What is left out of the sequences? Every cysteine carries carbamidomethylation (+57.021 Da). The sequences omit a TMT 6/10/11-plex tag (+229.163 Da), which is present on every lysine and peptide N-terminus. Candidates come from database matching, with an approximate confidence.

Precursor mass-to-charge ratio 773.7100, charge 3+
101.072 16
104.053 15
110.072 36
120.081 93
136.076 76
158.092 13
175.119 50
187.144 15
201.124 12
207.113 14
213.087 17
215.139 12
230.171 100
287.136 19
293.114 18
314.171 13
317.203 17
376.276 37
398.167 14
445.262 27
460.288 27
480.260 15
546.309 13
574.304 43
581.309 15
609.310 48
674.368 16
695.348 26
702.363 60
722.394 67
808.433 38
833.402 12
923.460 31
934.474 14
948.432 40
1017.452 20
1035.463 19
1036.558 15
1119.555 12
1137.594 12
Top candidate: SQEQMDSFTLDINTAYAR [very high]
Elemental formula: C96[13C]4H156N25[15N]O35S | Protein: MICOS complex subunit Mic60 (Immt, Q8CAQ8) | Measured neutral mass: 2318.108 Da | Order taken from the database: T9-L10, A15-A17
Labelled peaks:
101.072 16 immonium Q
104.053 15 immonium M
110.072 36 ?
120.081 93 immonium F
136.076 76 immonium Y
158.092 13 y(1)-NH3+
175.119 50 y(1)+
187.144 15 internal-TL-CO
201.124 12 ?
207.113 14 ?
213.087 17 ?
215.139 12 internal-TL
230.171 100 tag ion
287.136 19 internal-NTA
293.114 18 ?
314.171 13 ?
317.203 17 b(1)+
376.276 37 ?
398.167 14 ?
445.262 27 b(2)+
460.288 27 ?
480.260 15 y(4)+
546.309 13 a(3)+
574.304 43 b(3)+
581.309 15 y(5)+
609.310 48 ?
674.368 16 a(4)+
695.348 26 y(6)+
702.363 60 b(4)+
722.394 67 ?
808.433 38 y(7)+
833.402 12 b(5)+
923.460 31 y(8)+
934.474 14 ?
948.432 40 b(6)+
1017.452 20 b(7)-H2O+
1035.463 19 b(7)+
1036.558 15 ?
1119.555 12 ?
1137.594 12 y(10)+

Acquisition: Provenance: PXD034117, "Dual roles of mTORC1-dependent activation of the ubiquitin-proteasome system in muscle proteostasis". Sample organism: Mus musculus. Sample conditions: material: skeletal muscle. Proteolytic enzyme: trypsin. Recorded on Q Exactive HF.